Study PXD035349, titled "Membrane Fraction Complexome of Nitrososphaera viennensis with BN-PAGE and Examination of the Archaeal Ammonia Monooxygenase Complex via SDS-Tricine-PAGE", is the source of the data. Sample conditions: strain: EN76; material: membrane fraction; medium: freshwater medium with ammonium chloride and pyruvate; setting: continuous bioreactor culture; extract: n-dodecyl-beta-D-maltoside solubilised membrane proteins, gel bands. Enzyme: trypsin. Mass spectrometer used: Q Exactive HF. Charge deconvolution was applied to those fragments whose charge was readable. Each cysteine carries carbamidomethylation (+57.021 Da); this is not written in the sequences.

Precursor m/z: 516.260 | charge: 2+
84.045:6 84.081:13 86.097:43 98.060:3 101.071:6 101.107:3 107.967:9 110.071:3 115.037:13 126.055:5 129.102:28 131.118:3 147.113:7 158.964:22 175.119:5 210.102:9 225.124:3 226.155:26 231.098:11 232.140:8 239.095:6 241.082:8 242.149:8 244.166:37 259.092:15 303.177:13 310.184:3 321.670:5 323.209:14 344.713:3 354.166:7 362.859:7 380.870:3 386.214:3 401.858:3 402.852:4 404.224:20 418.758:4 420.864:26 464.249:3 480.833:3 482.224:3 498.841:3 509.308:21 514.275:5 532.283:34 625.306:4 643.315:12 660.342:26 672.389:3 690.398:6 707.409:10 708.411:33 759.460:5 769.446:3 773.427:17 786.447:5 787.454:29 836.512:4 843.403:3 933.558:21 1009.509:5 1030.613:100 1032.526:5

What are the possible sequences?
EELQQTAGR
Reliability: near certain

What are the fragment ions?
175.12 -> y1 | 232.14 -> y2 | 303.18 -> y3 | 404.22 -> y4 | 532.28 -> y5 | 660.34 -> y6 | 773.43 -> y7 | 259.09 -> b2 | 386.21 -> y4-H2O | 514.28 -> y5-H2O | 643.32 -> y6-NH3 | 321.67 -> y6-H2O^2+ | 241.08 -> b2-H2O | 354.17 -> b3-H2O | 482.22 -> b4-H2O | 231.10 -> a2 | 84.05 -> immonium E-H2O | 86.10 -> immonium L/I | 101.07 -> immonium Q

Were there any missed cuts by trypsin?
There are none.